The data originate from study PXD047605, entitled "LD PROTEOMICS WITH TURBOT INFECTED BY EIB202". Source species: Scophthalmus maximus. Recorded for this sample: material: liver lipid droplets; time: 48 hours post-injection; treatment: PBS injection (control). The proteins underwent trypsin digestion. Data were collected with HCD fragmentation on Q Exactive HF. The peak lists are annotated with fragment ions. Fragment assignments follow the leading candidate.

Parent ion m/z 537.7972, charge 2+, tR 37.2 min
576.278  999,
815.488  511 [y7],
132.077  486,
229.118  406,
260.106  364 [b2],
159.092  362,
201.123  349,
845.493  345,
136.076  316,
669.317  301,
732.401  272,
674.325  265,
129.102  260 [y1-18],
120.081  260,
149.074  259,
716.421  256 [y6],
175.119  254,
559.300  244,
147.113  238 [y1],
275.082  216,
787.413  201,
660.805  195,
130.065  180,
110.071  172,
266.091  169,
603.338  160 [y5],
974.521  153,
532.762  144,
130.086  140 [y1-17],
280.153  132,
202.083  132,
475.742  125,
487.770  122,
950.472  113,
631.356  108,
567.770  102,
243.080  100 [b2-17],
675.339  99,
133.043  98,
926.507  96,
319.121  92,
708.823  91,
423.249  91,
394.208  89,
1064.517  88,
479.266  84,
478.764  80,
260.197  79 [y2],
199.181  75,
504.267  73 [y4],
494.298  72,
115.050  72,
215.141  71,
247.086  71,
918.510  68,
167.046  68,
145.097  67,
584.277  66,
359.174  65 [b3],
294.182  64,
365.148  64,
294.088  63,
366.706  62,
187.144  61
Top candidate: MQVIVDELK
Assignment confidence: 99%
Could also be: -
Modified residues: none | Elemental formula: C47H83N11O15S | Error: +0.7 ppm | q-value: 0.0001 | Observed mass: 1073.580 Da | Order not shown by the fragments: M1-Q2, D6-E7